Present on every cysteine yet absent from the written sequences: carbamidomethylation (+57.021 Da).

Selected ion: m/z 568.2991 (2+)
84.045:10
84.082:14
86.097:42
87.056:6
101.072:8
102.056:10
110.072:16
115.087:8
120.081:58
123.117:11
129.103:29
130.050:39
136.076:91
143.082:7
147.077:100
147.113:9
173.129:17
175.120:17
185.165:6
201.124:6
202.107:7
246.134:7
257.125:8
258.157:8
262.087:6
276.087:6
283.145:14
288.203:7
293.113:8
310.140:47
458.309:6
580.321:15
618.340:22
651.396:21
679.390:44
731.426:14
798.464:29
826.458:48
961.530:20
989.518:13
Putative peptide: RTPPAGVFYQ - 99%
PTMs: none
Formula: C53H78N14O14
Theoretical neutral mass: 1134.5822 Da
Mass error: +1.3 ppm
Bonds covered: 5 of 9
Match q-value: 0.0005
Neutral mass: 1134.584 Da
Cleavage: one end was not made by the enzyme
Stretches of unproven order: R1-T2, P3-G6
Annotation: 147.077 [y1] | 136.076 [imm(Y)] | 120.081 [imm(F)] | 826.458 [b8] | 310.140 [y2] | 679.390 [b7] | 130.050 [y1-NH3] | 798.464 [a8] | 651.396 [a7] | 961.530 [a9] | 580.321 [b6] | 989.518 [b9] | 84.045 [imm(Q-NH3)] | 101.072 [imm(Q)] | 258.157 [b2] | 293.113 [y2-NH3]

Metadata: The peptides result from digestion with trypsin. Mass spectrometer: Q Exactive HF-X. Fragmentation method: HCD.